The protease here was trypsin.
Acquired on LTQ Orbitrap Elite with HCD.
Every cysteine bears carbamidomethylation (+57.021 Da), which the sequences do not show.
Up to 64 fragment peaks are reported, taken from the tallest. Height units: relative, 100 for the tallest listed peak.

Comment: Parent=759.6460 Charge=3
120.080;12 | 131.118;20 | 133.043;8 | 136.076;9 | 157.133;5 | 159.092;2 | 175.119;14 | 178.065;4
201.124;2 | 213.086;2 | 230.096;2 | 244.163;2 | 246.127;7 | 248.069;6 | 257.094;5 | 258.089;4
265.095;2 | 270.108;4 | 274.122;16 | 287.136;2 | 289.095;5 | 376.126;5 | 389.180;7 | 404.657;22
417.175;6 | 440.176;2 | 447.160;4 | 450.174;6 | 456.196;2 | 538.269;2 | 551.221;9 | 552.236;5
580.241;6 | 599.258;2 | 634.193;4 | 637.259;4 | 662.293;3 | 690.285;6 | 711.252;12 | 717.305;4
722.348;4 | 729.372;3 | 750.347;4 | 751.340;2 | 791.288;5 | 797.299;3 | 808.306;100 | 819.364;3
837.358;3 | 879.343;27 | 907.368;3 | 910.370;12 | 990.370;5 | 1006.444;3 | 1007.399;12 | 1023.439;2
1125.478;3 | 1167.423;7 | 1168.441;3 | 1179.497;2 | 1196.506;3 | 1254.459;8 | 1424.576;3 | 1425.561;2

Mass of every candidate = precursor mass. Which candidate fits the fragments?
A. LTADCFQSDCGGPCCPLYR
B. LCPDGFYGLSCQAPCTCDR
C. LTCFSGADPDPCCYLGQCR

B, peptide LCPDGFYGLSCQAPCTCDR.

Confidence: almost certain
Fragment assignments:
ion	m/z
y_1	175.119
y_3	450.174
y_4	551.221
y_5	711.252
y_6	808.306
y_6^2	404.657
y_7	879.343
y_7^2	440.176
y_8	1007.399
y_9	1167.423
y_10	1254.459
y_12	1424.576
b_2	274.122
b_6	690.285
b_8	910.370
y_6-NH3	791.288
y_8-NH3	990.370
a_2	246.127
a_6	662.293
internal LS	201.124
internal PD	213.086
internal CP-CO	230.096
internal SC	248.069
internal CP	258.089
internal PDG	270.108
internal CQ	289.095
internal SCQ	376.126
internal PDGF	417.175
internal SCQA	447.160
internal PDGFY	580.241
internal PCTCD	634.193
internal PDGFYG	637.259
F immonium	120.080
C(cam) immonium	133.043
Y immonium	136.076